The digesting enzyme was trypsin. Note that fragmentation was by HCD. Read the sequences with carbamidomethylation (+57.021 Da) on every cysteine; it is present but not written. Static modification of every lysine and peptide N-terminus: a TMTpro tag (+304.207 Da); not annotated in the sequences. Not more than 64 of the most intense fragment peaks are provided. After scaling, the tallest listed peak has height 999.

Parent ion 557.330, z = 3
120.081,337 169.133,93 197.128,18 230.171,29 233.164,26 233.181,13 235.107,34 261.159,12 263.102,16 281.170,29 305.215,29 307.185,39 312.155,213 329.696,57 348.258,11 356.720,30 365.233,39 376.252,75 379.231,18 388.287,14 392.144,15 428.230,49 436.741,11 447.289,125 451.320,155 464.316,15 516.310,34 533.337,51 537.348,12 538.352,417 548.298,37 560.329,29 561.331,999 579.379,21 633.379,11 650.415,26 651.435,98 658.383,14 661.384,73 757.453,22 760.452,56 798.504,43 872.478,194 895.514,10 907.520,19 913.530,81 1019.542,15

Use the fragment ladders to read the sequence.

At charge 3+, a precursor m/z of 557.330 gives a neutral mass of 1668.968 Da.

The y series is read from the C-terminus and starts from water plus a proton (19.018):
y1 451.320: +432.302 = K(+304.21)
y2 538.352: +87.032 = S
y3 651.435: +113.083 = L/I
y4 798.504: +147.069 = F
y5 913.530: +115.026 = D
Final y -> MH+: 756.45 = unidentified residues

Here is the b series, read from the N-terminus and starting from a proton (1.007):
b1 376.252: +375.245 = A with the terminal +304.21
b2 447.289: +71.037 = A
b3 561.331: +114.042 = N
b4 658.383: +97.052 = P
b5 757.453: +99.070 = V
b6 872.478: +115.025 = D
b7 1019.542: +147.064 = F
End of the b ladder to MH+ - H2O: 632.42 = unidentified residues

Result: AANPVDFLSK, 1668.970 Da (calculated). Note that the steps do not separate L from I.

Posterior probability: 0.99
Fragment assignments: 120.081 immonium F, 169.133 int PV-CO, 197.128 int PV, 233.164 int FL-CO, 235.107 int DF-CO, 261.159 int FL, 263.102 int DF, 305.215 intact tag, 312.155 int PVD, 348.258 a1, 376.252 b1, 447.289 b2, 451.320 y1, 533.337 a3, 538.352 y2, 561.331 b3, 651.435 y3, 658.383 b4, 757.453 b5, 798.504 y4, 872.478 b6, 895.514 y5-H2O, 913.530 y5, 1019.542 b7
Looks chimeric with: ENLVFLAQK, charge 3, m/z 557.34; its peaks: 548.298 b2, 579.379 y2, 650.415 y3, 661.384 b3, 760.452 b4, 907.520 b5